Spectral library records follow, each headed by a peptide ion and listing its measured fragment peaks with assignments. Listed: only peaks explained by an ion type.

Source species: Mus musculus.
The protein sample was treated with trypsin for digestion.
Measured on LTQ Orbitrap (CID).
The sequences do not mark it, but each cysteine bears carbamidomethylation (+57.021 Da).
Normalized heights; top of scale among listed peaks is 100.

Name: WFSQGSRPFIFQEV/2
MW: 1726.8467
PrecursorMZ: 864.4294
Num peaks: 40
276.133 9 internal FQ
306.159 4 a(2)
334.154 2 b(2)
357.176 9 y(3)-H2O
375.187 5 y(3)
405.176 13 internal FQE
421.186 3 b(3)
504.243 3 y(4)-H2O
505.228 7 y(4)-NH3
518.259 2 internal IFQE
522.254 32 y(4)
633.337 4 internal PFIFQ
635.337 5 y(5)
675.285 3 b(6)-H2O
677.337 4 b(11)++
677.839 4 b(11)++ M+1
688.849 5 y(12)-H2O++
697.854 13 y(12)++
732.362 11 b(12)-H2O++
741.367 37 b(12)++
741.868 38 b(12)++ M+1
762.379 7 y(13)-H2O++
796.883 14 b(13)-H2O++
797.384 20 b(13)-H2O++ M+1
805.888 67 b(13)++
806.389 72 b(13)++ M+1
832.368 3 b(7)-NH3
849.396 74 b(7)
855.421 6 prec-H2O++
879.458 18 y(7)
1035.556 9 y(8)
1093.516 15 b(9)
1122.591 4 y(9)
1179.609 12 y(10)
1189.571 4 b(10)-NH3
1206.599 100 b(10)
1353.667 31 b(11)
1394.699 14 y(12)
1395.701 14 y(12) M+1
1481.723 8 b(12)
Assignment confidence: 0.99